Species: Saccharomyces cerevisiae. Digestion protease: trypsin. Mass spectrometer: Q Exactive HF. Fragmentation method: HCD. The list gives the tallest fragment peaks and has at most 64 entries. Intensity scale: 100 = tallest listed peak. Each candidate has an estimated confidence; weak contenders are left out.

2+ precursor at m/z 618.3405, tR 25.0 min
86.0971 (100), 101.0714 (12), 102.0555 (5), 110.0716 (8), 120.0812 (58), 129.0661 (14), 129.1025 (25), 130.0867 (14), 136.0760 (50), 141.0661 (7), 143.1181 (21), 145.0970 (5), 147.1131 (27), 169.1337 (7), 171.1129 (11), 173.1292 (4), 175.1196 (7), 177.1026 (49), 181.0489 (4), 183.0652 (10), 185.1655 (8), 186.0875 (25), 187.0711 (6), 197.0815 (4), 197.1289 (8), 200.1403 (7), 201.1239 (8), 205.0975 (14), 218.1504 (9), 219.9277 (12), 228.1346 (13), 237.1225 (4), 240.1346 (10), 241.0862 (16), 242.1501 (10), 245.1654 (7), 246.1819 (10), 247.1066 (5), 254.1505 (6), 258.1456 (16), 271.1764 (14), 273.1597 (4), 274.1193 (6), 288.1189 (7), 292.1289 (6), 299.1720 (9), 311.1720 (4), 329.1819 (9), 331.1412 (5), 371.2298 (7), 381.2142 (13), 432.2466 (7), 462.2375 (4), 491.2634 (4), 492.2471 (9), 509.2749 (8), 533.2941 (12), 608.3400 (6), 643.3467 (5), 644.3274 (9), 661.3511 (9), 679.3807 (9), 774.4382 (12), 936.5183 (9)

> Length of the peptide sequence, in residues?
The peptide is 12 residues long.

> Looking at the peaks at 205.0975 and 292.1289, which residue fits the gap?
Gap: 87.0314 | Match: serine (S) | Residue mass: 87.0320

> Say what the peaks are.
immonium L/I 86.0971, immonium Q 101.0714, immonium E 102.0555, immonium F 120.0812, y1-H2O 129.1025, y1-NH3 130.0867, GL-CO internal 143.1181, y1 147.1131, GL internal 171.1129, a2 177.1026, GE internal 187.0711, b2 205.0975, SGL-H2O internal 240.1346, IQ internal 242.1501, y2 246.1819, SGL internal 258.1456, b3-H2O 274.1193, TGE internal 288.1189, b3 292.1289, b4-H2O 331.1412, SGLI internal 371.2298, y4 432.2466, b5 462.2375, y5 533.2941, y6-H2O 643.3467, y6-NH3 644.3274, y6 661.3511, y7 774.4382

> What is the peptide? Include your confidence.
GFSGLIQTGEVK (99%)

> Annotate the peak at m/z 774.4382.
m/z 774.4382 is due to y7, that is, the last 7 residues (IQTGEVK), charge 1+.

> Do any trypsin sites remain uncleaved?
Zero.